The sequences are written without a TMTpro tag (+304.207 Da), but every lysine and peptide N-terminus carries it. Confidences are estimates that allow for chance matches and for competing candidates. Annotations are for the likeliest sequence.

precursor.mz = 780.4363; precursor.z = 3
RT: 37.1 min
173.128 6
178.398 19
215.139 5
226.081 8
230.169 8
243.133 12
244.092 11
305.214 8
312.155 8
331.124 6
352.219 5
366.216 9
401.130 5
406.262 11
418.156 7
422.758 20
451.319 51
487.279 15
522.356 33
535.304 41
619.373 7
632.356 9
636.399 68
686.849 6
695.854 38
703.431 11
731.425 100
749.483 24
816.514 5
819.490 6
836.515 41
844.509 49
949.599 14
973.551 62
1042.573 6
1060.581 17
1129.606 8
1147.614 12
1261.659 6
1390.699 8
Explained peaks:
451.319: y1
522.356: y2
636.399: y3
749.483: y4
836.515: y5
949.599: y6
406.262: b1
535.304: b2
632.356: b3
731.425: b4
844.509: b5
973.551: b6
1060.581: b7
1147.614: b8
1261.659: b9
1390.699: b10
619.373: y3-NH3
819.490: y5-NH3
1042.573: b7-H2O
1129.606: b8-H2O
703.431: a4
816.514: a5
215.139: internal LE-CO
226.081: internal NE-H2O
243.133: internal LE
244.092: internal NE
331.124: internal SNE
418.156: internal ESSN
305.214: whole tag
Possible peptides:
1. TEPVLESSNELSINAK, probability 99%
Elemental formula: C89[13C]14H173N21[15N]4O35
Precursor error: -0.3 ppm
Cleavages seen: 15 of 15
Taxon: Saccharomyces cerevisiae
Neutral mass: 2338.287 Da

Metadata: Sample species: Saccharomyces cerevisiae. Conditions of this sample: strain: W303; material: cells; genotype: wild type; medium: YEPD (yeast extract, peptone, glucose); method: TMT isobaric labelling. Digest: trypsin. The experiment used HCD for fragmentation.